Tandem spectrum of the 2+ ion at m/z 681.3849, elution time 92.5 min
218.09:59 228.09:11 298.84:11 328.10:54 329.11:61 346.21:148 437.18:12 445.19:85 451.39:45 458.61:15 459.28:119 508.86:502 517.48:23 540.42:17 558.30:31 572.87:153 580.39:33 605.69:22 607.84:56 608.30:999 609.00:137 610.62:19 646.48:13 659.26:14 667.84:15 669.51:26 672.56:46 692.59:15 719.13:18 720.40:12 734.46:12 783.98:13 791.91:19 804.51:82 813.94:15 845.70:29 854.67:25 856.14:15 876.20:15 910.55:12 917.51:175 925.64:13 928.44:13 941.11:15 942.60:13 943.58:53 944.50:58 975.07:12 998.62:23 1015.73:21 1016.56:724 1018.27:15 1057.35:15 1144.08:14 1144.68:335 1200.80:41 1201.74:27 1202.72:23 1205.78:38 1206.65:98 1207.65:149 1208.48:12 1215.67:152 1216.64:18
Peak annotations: y2 +AQ (218.09) | y3 +Q (346.21) | y4 +V (445.19) | y5 +L (558.30) | b4 (804.51) | b5 +L (917.51) | b6 +V (1016.56) | b7 +Q (1144.68) | b8 +A (1215.67) | y3-H2O (328.10) | y3-NH3 (329.11) | b6-H2O (998.62) | precursor-H2O^2 (672.56) | b8 M+1 (1216.64)
Best hit: (+304.21)-ELQELVQAQ, probability 99%
Modifications: a TMTpro tag on the N-terminus; Cleavages seen: 5 of 8; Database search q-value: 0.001; Protein: Retinaldehyde-binding protein 1 (Rlbp1, Q9Z275); Position in protein: 65-73; Taxon: Mus musculus; Termini: one end was not made by the enzyme; Order taken from the database: E1-E4

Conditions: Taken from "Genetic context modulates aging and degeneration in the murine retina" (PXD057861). The sample is from Mus musculus. Conditions of this sample: material: retina; mixed conditions: nine mouse strains at 4, 12 and 18 months, both sexes, plus pooled carrier channel. Proteins were subjected to digestion with trypsin. Fragment spectra were generated by CID and measured on Orbitrap Eclipse. Low-resolution MS/MS; allow 0.5 m/z on fragment masses.